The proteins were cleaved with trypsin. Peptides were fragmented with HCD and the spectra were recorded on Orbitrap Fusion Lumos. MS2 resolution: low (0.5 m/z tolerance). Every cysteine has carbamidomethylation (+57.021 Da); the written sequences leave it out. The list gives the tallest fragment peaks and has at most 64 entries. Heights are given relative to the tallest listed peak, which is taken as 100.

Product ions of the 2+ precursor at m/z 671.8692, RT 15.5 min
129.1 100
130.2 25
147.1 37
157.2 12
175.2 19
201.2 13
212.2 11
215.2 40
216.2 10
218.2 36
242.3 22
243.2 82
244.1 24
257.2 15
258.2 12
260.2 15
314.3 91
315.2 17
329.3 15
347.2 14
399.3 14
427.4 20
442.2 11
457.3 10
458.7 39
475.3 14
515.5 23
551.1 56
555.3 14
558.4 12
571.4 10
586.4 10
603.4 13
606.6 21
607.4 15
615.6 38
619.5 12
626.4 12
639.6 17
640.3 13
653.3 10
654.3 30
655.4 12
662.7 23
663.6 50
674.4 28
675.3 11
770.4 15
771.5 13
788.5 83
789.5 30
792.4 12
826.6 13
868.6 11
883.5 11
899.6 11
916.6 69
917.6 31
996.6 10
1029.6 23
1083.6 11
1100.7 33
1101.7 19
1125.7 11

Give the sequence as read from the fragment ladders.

Precursor neutral mass is 1341.724 Da (m/z 671.8692, charge state 2+).

y ions, from the C-terminus, starting at water plus a proton (19.018):
y1 147.1: +128.1 = K/Q
y2 218.2: +71.1 = A
y3 347.2: +129.0 = E
y4 475.3: +128.1 = K/Q
y5 603.4: +128.1 = K/Q
y6 674.4: +71.0 = A
y7 788.5: +114.1 = N
y8 916.6: +128.1 = K/Q
y9 1029.6: +113.0 = L/I
y10 1100.7: +71.1 = A
What is left from the last y ion to MH+: 242.0 = a gap consistent with E + L/I, or K/Q + N

b fragments, read from the N-terminus, starting with one proton (1.007):
b2 243.2: +242.2 = a gap consistent with E + L/I, or K/Q + N
b3 314.3: +71.1 = A
b4 427.4: +113.1 = L/I
b5 555.3: +127.9 = K/Q
b? 868.6: +313.3 = a gap, not read here
b? 996.6: +128.0 = K/Q
b? 1125.7: +129.1 = E
Between the last b ion and the whole peptide (MH+ - H2O): 199.0 = a gap consistent with A + K/Q

Sequence with mass gaps: (242.2 Da)AL(K/Q)NA(K/Q)(K/Q)EA(K/Q). Mass does not tell L from I, so L stands for either.

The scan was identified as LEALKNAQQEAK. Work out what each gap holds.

The gap of 242.2 is LE, calculated 242.127.
Calculated mass 1341.725 Da; observed 1341.724 Da.

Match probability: 99%
Peak assignments: 147.1: y1 | 218.2: y2 | 347.2: y3 | 475.3: y4 | 603.4: y5 | 674.4: y6 | 788.5: y7 | 916.6: y8 | 458.7: y8++ | 1029.6: y9 | 515.5: y9++ | 1100.7: y10 | 551.1: y10++ | 615.6: y11++ | 243.2: b2 | 314.3: b3 | 427.4: b4 | 555.3: b5 | 868.6: b8 | 996.6: b9 | 1125.7: b10 | 129.1: y1-H2O | 201.2: y2-NH3 | 457.3: y4-H2O | 586.4: y5-NH3 | 899.6: y8-NH3 | 1083.6: y10-NH3 | 215.2: a2 | 399.3: a4 | 675.3: y6 M+1 | 789.5: y7 M+1 | 917.6: y8 M+1 | 1101.7: y10 M+1